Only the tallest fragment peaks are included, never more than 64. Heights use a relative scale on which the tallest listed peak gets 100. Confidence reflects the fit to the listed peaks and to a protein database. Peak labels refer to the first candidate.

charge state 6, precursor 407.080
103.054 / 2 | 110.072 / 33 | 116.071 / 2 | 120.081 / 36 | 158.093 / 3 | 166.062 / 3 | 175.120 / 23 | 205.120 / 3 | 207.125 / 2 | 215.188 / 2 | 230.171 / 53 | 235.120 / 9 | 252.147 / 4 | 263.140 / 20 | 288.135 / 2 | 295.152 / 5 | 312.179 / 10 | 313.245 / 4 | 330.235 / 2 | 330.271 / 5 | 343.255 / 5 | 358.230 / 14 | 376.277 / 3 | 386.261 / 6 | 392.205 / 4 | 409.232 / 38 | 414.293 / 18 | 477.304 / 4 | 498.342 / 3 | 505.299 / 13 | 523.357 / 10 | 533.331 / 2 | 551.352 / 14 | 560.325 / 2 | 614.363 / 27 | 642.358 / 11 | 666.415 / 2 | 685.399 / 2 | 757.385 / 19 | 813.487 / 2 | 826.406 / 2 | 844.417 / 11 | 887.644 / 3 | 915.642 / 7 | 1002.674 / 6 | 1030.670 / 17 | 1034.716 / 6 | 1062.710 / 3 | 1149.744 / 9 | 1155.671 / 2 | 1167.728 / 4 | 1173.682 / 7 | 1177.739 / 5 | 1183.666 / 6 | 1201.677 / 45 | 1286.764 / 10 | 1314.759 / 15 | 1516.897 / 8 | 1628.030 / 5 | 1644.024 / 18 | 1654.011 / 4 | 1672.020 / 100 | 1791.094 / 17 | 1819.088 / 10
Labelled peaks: 110.07: Imm-H, 120.08: Imm-F, 158.09: y1-NH3, 175.12: y1, 205.12: y3++, 207.13: y5+++, 230.17: intact tag, 235.12: int PH, 295.15: y2-NH3, 312.18: y2, 330.24: a1, 358.23: b1, 392.21: y3-NH3, 409.23: y3, 477.30: a2, 505.30: b2, 560.33: int DSK(+229.16), 614.36: a3, 642.36: b3, 757.39: b4, 826.41: b5-H2O, 844.42: b5, 915.64: int SK(+229.16)IK(+229.16), 1173.68: a6, 1183.67: b6-H2O, 1201.68: b6, 1286.76: a7, 1314.76: b7, 1644.02: a8, 1654.01: b8-H2O, 1672.02: b8, 1791.09: a9, 1819.09: b9
Putative peptide: (+229.16)-QFHDSK(+229.16)IK(+229.16)FPLPHR (confidence 99%)
Elemental formula: C106[13C]12H184N27[15N]3O25
Monoisotopic mass: 2436.4363 Da
Matched intensity: 76%
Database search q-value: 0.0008
Protein: Large ribosomal subunit protein eL20 (RPL18A, Q02543)
Protein positions: 144-157
Organism: Homo sapiens
Neutral mass: 2436.436 Da

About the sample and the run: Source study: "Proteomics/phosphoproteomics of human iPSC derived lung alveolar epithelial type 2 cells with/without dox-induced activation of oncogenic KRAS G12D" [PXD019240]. The sample analysed here came from Homo sapiens. The sample: strain: iPSC line with NKX2-1 GFP and SFTPC tdTomato reporters; material: iPSC-derived alveolar epithelial type 2 cells; genotype: doxycycline-inducible KRAS G12D in AAVS1; extract: whole proteome; tmt mix: doxycycline vs vehicle. Protein cleavage by trypsin. Data acquired on Q Exactive HF-X. The software merged each recognised isotope cluster into one peak at charge 1.